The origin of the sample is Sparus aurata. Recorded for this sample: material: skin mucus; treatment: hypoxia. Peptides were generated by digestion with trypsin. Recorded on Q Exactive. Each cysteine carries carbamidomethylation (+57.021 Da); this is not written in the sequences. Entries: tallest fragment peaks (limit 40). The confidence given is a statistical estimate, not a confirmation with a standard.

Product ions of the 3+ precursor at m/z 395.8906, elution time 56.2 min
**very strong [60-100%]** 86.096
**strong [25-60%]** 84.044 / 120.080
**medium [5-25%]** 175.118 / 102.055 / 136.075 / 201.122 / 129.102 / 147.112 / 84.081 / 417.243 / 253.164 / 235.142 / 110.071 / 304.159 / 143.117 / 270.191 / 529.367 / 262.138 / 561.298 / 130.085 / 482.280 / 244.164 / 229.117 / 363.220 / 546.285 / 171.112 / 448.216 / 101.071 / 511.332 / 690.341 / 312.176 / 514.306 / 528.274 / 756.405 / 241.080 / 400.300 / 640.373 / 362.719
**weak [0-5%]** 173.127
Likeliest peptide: LRLQEELER (confidence 99%)
Molecular formula: C50H88N16O17; Explained intensity: 49%; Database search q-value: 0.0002
Fragment ions:
84.044  Imm-E-H2O
86.096  Imm-L/I
101.071  Imm-Q
102.055  Imm-E
175.118  y1
253.164  b2-NH3
270.191  b2
304.159  y2
312.176  b5-NH3^2
417.243  y3
511.332  b4
528.274  y4-H2O
546.285  y4
640.373  b5